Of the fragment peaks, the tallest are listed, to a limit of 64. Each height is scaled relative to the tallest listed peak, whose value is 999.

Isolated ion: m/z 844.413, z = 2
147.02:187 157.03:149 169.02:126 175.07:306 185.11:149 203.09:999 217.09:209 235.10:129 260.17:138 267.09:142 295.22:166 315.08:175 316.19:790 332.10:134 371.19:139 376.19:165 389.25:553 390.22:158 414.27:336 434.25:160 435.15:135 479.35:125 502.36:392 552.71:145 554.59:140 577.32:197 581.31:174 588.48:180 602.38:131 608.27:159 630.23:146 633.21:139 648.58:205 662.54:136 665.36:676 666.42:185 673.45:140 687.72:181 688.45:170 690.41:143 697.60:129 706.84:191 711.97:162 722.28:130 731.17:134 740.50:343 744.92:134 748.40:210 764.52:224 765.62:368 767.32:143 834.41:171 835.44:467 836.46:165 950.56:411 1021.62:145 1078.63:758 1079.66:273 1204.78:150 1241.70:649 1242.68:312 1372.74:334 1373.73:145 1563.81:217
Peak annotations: b2 at 203.09 | b3 at 316.19 | y11 at 1078.63 | y6 at 665.36 | y12 at 1241.70 | y4 at 389.25 | y9 at 950.56 | y5 at 502.36 | y13 at 1372.74 | y12 iso1 at 1242.68 | a2 at 175.07 | y11 iso1 at 1079.66 | y7 at 764.52 | y1 at 147.02 | y6 iso1 at 666.42 | y4 iso1 at 390.22 | b2-H2O at 185.11 | y13 iso1 at 1373.73 | y10 at 1021.62 | y4-H2O at 371.19 | y3 at 332.10
Proposed peptide: MAIMYGADAVYIGGQK - 99%
Mods: none
Calculated mass: 1686.8109 Da
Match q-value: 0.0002
Precursor neutral mass: 1686.811 Da
Residues the ladder does not order: M1-A2, D8-A9, G14-Q15

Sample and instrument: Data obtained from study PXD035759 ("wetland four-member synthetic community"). Sample conditions: organism: Ruminiclostridium cellulolyticum + Desulfovibrio vulgaris + Methanospirillum hungatei + Methanosaeta concilii; strain: H10 + Hildenborough + JF-1 + GP6; material: cells (quad-culture cell pellet); medium: modified VM medium with 10 g/L cellulose. Digestion was done with trypsin. Acquisition: HCD on LTQ Orbitrap Elite. Fragment m/z values are accurate only to about 0.5.